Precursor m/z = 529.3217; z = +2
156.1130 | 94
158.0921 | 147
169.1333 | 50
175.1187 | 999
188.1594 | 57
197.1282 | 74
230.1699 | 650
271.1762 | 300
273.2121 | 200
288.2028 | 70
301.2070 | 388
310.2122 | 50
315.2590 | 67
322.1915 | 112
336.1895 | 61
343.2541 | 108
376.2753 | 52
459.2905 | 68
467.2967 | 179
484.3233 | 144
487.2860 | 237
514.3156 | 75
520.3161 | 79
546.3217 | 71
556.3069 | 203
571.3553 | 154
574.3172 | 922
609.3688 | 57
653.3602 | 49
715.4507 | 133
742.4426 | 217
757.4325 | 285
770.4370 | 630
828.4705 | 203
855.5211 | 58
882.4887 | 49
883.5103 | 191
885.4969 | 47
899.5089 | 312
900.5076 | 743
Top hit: (+229.16)-AWSPVLR
Reliability: 99%
PTMs: a TMT 6/10/11-plex tag on the N-terminus
Chemical formula: C47[13C]4H81N12[15N]O11
Monoisotopic mass: 1056.6283 Da
Mass error: +0.5 ppm
Matched intensity: 72%
Source protein: Translation initiation factor eIF2B subunit epsilon (Eif2b5, Q8CHW4)
Residues: 623-629
Measured neutral mass: 1056.629 Da
Ions assigned:
mz,ion
175.12,y1
288.20,y2
484.32,y4
571.36,y5
757.43,y6
301.21,b1
487.29,b2
574.32,b3
770.44,b5
158.09,y1-NH3
271.18,y2-NH3
467.30,y4-NH3
556.31,b3-H2O
653.36,b4-H2O
273.21,a1
459.29,a2
546.32,a3
742.44,a5
520.32,prec-H2O++
169.13,int PV-CO
197.13,int PV
310.21,int PVL
230.17,intact tag

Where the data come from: Organisms in this study: Homo sapiens and Mus musculus. The sample: method: TMT isobaric labelling, high pH reversed-phase fractionation, nanoLC-MS/MS DDA; fraction: fraction 3. The protease here was trypsin. Fragmentation: HCD.